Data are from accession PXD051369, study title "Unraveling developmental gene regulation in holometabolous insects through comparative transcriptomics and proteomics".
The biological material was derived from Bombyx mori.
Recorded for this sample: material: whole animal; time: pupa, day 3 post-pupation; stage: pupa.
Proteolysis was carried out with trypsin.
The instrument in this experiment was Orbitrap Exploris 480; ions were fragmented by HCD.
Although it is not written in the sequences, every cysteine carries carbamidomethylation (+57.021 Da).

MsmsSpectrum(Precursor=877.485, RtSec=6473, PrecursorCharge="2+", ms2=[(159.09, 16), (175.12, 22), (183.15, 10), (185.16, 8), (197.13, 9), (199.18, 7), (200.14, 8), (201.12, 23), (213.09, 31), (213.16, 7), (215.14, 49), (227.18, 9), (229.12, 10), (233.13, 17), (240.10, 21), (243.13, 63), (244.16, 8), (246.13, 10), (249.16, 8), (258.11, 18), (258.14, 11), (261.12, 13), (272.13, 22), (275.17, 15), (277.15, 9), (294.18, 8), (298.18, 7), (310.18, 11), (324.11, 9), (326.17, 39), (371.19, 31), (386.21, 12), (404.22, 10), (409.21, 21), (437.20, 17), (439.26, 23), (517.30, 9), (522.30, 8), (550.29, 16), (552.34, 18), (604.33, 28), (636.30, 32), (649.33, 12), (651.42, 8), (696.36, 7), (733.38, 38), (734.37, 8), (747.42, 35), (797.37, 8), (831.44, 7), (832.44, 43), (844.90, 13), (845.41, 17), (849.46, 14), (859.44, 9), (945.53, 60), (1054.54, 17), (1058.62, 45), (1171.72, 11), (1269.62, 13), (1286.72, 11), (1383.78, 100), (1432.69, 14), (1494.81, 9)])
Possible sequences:
1) IEQPDIILVESLEQK - 0.99
Calculated monoisotopic mass: 1752.9509 Da; Share of listed intensity explained: 65%
Fragment matches: 185.16 = int LV-CO | 199.18 = int II-CO | 201.12 = int SL | 213.09 = int PD | 213.16 = int LV | 215.14 = a2 | 227.18 = int II | 229.12 = int DI | 240.10 = int EQ-H2O | 243.13 = b2 | 258.11 = int EQ | 258.14 = y2-NH3 | 275.17 = y2 | 326.17 = int PDI | 371.19 = b3 | 386.21 = y3-H2O | 404.22 = y3 | 439.26 = int PDII | 517.30 = y4 | 552.34 = int PDIIL | 604.33 = y5 | 696.36 = b6 | 733.38 = y6 | 747.42 = y13-H2O++ | 832.44 = y7 | 945.53 = y8 | 1058.62 = y9 | 1286.72 = y11 | 1383.78 = y12 | 1494.81 = y13-NH3